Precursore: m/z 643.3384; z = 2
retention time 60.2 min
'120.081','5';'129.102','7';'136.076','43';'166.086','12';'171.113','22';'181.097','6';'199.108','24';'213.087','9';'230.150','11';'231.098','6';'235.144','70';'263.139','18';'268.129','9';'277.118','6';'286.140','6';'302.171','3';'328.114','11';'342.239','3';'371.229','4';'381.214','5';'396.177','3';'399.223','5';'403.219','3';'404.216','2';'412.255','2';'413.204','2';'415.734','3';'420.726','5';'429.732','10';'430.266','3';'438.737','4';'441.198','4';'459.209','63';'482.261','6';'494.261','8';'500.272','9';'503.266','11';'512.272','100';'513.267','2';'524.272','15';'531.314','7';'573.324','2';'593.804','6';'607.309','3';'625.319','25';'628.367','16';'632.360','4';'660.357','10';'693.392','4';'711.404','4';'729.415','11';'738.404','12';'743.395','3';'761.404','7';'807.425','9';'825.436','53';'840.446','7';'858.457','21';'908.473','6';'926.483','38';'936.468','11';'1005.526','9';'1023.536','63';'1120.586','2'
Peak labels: 166.086 -> y1 +F, 396.177 -> y3 +TE, 524.272 -> y4 +K, 625.319 -> y5 +T, 738.404 -> y6 +L, 825.436 -> y7 +S, 926.483 -> y8 +T, 1023.536 -> y9 +P, 512.272 -> y9^2, 593.804 -> y10^2 +Y, 263.139 -> b2 +VY, 1120.586 -> b10, 277.118 -> y2-H2O, 607.309 -> y5-H2O, 807.425 -> y7-H2O, 404.216 -> y7-H2O^2, 908.473 -> y8-H2O, 1005.526 -> y9-H2O, 503.266 -> y9-H2O^2, 235.144 -> a2, 171.113 -> int PT-CO, 181.097 -> int PT-H2O, 199.108 -> int PT, 213.087 -> int TE-H2O, 230.150 -> int TK, 231.098 -> int TE, 268.129 -> int PTS-H2O, 286.140 -> int PTS, 302.171 -> int TSL, 399.223 -> int PTSL, 403.219 -> int TSLT, 430.266 -> int SLTK, 500.272 -> int PTSLT, 628.367 -> int PTSLTK, 120.081 -> immonium F, 136.076 -> immonium Y
ID: VYPTSLTKTEF (99%)
Calculated monoisotopic mass: 1284.6602 Da
Explained intensity: 74%
Stretches of unproven order: T9-E10

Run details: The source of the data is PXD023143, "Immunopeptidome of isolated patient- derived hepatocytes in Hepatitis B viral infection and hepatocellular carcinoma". The sample originates from Homo sapiens. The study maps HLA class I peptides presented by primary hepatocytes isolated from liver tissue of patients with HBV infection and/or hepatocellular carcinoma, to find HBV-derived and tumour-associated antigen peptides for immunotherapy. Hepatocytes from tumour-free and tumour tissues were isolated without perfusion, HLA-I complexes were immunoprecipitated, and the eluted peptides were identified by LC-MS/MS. Sample conditions: extract: HLA-I bound peptides (immunoprecipitation). Prep note: protease digestion skipped. The peptide ions were fragmented by HCD; the mass spectrometer was Orbitrap Fusion Lumos.